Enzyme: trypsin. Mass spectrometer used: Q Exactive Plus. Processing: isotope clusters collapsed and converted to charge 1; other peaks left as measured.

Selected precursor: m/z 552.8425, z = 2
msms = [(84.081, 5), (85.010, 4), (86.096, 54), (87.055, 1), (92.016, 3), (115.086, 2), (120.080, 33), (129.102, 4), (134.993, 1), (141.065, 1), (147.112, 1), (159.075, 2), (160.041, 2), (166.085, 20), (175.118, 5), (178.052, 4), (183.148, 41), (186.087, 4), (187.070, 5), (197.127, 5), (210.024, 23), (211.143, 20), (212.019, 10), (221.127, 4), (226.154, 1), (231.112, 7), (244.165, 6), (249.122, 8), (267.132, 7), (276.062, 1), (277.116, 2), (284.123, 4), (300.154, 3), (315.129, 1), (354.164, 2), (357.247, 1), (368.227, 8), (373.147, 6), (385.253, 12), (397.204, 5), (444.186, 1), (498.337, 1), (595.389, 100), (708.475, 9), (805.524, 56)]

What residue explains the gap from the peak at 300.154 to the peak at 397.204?
The gap equals 97.050 and corresponds to proline (P), which has a residue mass of 97.053.

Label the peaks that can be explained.
L/I immonium = 86.10; a2 = 159.08; y1 = 175.12; internal LP-CO = 183.15; b2 = 187.07; internal LP = 211.14; b3 = 300.15; y3-NH3 = 368.23; y3 = 385.25; b4 = 397.20; y4 = 498.34; y5 = 595.39; y6 = 708.48; y7 = 805.52

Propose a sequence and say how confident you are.
1. ADLPLPLPIR - 0.99

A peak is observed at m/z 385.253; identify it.
Ion y3 is the peak at m/z 385.253: the last 3 residues (PIR), charge 1+.